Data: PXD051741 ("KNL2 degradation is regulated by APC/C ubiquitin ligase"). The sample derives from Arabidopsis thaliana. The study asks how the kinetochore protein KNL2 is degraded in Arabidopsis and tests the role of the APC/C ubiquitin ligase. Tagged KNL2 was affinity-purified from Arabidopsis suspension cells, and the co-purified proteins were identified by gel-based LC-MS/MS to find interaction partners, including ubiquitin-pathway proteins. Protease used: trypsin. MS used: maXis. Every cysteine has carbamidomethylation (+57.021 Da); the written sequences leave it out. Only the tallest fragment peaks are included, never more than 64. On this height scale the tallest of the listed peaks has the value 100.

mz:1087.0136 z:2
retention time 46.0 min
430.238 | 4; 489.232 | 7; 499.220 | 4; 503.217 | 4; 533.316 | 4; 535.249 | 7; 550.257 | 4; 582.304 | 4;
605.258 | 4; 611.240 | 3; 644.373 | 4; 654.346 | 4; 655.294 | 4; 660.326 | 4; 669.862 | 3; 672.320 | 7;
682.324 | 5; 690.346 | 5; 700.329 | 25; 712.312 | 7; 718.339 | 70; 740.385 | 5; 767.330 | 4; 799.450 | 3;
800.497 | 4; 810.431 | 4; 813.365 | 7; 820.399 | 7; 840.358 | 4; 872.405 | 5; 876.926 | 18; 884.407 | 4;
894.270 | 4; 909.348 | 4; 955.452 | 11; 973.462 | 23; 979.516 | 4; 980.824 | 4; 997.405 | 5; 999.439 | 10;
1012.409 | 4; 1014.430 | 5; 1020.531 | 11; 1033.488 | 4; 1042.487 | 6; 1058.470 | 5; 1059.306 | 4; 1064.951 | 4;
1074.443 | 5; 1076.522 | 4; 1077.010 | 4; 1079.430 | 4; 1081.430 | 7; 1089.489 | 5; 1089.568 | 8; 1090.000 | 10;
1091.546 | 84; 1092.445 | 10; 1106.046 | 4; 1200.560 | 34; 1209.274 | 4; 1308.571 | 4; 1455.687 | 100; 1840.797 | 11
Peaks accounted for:
605.258 b6
690.346 a7
700.329 b7-H2O
718.339 b7
820.399 y6
876.926 y16^2
884.407 b9-H2O
955.452 b10-H2O
973.462 b10
1200.560 y10
1455.687 y13
ID: SGFEPSIPSAPPADLQEQM[Oxidation]R
Certainty: fairly confident, 90%
Mods: oxidation on M19
Elemental formula: C93H145N25O33S
Calculated mass: 2172.0157 Da
Cleavages seen: 5 of 19
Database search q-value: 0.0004
Measured neutral mass: 2172.013 Da
Order not fixed by the main ion series: S1-E4, P5-S6, P8-A10, P11-D14, L15-R20